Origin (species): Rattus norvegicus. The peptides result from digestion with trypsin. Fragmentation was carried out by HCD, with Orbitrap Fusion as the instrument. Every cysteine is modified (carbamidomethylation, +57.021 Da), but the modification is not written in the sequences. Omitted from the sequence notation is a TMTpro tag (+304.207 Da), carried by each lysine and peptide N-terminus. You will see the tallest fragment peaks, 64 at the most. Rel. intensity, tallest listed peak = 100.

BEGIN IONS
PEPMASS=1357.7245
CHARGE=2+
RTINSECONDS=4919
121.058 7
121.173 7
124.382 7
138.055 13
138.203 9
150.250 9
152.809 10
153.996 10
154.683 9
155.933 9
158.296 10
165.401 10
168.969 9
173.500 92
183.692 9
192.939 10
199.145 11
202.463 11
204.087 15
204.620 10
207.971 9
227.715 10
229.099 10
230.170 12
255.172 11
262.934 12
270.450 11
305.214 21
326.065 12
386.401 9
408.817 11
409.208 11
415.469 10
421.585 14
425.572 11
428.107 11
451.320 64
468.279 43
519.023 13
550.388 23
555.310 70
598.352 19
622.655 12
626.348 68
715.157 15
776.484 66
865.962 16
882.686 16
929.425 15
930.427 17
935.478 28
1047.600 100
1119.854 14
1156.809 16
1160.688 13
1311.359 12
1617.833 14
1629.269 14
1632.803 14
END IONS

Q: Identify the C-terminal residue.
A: Lysine (K)

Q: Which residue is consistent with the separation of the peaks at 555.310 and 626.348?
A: A residue mass of 71.037, that of alanine (A), matches the observed gap of 71.038.

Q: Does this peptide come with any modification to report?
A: No, none to report.

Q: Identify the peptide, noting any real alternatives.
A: YSAPPDVYLDEIPSSPEVK
Probability: 99%

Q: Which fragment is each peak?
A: [(305.214, "cleaved tag"), (409.208, "PPDV internal"), (451.320, "y1"), (468.279, "b1"), (550.388, "y2"), (555.310, "b2"), (598.352, "a3"), (626.348, "b3"), (776.484, "y4"), (935.478, "b6"), (1047.600, "y7"), (1160.688, "y8")]

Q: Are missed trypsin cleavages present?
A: Count: 0.

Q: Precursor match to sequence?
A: Expected m/z 1357.7247; deviation -0.1 ppm.

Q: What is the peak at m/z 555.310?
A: Identity of m/z 555.310: b2 - the first 2 residues (YS), charge 1+.

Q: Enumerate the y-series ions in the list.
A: y1, y2, y4, y7 and y8.